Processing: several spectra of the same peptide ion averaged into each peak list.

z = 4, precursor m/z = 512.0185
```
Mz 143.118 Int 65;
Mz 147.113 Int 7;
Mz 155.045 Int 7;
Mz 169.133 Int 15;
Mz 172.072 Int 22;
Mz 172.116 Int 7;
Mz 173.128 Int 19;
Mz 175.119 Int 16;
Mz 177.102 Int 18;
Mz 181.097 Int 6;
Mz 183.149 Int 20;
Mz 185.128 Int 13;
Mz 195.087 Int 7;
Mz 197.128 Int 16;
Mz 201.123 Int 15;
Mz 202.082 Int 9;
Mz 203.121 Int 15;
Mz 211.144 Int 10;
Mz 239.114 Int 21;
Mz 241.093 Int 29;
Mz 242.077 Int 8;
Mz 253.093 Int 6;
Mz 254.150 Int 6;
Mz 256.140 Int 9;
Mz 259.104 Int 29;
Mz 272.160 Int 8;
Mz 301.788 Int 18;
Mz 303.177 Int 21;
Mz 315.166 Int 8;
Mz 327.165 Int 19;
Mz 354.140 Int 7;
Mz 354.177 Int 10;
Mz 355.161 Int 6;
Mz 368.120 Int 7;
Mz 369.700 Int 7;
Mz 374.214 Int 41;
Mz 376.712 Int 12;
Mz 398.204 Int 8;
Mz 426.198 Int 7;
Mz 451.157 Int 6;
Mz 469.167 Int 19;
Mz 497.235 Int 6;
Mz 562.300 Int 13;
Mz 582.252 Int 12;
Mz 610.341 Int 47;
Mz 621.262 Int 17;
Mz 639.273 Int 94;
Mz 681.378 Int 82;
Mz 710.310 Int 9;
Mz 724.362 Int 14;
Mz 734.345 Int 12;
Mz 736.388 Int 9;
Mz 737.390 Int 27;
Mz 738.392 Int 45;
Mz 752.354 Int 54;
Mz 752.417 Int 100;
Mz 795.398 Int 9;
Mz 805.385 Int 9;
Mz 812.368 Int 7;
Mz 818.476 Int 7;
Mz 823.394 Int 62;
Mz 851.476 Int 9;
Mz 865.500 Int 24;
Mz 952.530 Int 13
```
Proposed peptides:
#1 THDDLGLAVGNSLAAVHAGAR	0.99
Explained intensity: 69%
Bond coverage: 17 of 20
Protein match: 2-isopropylmalate synthase (leuA, P09151)
Organism: Escherichia coli
Order not fixed by the main ion series: T1-H2, G10-N11, G19-A20
Fragment assignments: y8 = 752.42 | b6 = 639.27 | y7 = 681.38 | b8 = 823.39 | b7 = 752.35 | y6 = 610.34 | y4 = 374.21 | GNS internal = 259.10 | GNS-H2O internal = 241.09 | y9 = 865.50 | GN internal = 172.07 | y3 = 303.18 | b2 = 239.11 | b4 = 469.17 | SL-CO internal = 173.13 | b6-H2O = 621.26 | y1 = 175.12 | SL internal = 201.12 | a7 = 724.36 | y10 = 952.53 | LA internal = 185.13 | y12 2+ = 562.30 | b5 = 582.25 | y8 2+ = 376.71 | b7-H2O = 734.35 | a8 = 795.40 | y5 2+ = 256.14 | NS internal = 202.08 | b8-H2O = 805.39 | NSL internal = 315.17 | SLA internal = 272.16 | b3 = 354.14 | HDD internal = 368.12 | HD internal = 253.09 | b4-H2O = 451.16 | SLA-H2O internal = 254.15

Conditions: The sample derives from Escherichia coli. Fragmentation method: HCD.